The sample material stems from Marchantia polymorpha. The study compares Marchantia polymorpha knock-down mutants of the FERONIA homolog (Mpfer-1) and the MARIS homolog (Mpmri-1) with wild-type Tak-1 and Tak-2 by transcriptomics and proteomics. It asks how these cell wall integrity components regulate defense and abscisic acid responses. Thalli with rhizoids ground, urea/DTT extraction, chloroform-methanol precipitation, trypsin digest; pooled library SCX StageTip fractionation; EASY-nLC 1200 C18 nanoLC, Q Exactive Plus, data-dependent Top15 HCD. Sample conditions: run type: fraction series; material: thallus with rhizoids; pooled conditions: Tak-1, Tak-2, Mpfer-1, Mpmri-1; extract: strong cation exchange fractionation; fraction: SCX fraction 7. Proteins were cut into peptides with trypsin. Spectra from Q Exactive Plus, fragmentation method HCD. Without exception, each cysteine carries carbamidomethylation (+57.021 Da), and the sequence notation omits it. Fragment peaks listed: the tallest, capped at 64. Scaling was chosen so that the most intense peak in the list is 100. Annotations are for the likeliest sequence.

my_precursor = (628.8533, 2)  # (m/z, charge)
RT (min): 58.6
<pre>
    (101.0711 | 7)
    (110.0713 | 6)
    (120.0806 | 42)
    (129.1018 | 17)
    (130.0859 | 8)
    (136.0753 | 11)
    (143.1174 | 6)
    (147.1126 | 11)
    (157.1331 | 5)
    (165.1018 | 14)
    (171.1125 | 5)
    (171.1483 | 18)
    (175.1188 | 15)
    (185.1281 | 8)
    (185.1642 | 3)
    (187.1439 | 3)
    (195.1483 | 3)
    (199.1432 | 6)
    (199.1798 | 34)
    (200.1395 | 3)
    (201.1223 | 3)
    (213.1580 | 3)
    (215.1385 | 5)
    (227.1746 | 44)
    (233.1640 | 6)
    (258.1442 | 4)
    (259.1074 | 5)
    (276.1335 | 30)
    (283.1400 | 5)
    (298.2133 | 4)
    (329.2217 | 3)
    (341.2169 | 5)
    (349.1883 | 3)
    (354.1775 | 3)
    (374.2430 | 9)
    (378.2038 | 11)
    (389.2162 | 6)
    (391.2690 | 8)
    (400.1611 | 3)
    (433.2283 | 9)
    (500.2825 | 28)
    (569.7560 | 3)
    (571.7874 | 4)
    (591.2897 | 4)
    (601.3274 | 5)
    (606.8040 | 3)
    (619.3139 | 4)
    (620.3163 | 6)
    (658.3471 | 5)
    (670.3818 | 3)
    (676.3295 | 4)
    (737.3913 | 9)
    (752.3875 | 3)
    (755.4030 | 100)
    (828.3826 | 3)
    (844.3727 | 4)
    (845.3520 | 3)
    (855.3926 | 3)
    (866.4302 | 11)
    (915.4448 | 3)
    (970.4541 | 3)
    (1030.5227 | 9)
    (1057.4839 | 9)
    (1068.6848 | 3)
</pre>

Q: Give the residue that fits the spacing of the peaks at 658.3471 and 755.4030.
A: Gap: 97.0559 | Match: proline (P) | Residue mass: 97.0528

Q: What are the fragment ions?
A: y(1) +K at 147.1126, y(5) at 500.2825, y(6) +T at 601.3274, y(7) +G at 658.3471, y(8) +P at 755.4030, y(8)++ at 378.2038, y(10) +FQ at 1030.5227, b(2) +IL at 227.1746, b(3) +F at 374.2430, y(1)-H2O at 129.1018, y(1)-NH3 at 130.0859, y(2)-H2O at 200.1395, y(2)-NH3 at 201.1223, y(8)-H2O at 737.3913, y(9)-NH3 at 866.4302, y(9)-H2O++ at 433.2283, a(2) at 199.1798, internal FQ at 276.1335, internal QPG at 283.1400, internal PGQA at 354.1775, internal LFQ at 389.2162, immonium Q at 101.0711, immonium F at 120.0806

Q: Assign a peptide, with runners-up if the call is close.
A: ILFQPGTPGQAK
Assignment confidence: secure, 99%

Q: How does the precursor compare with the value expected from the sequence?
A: The calculated m/z comes out at 628.8535, for an error of -0.3 ppm.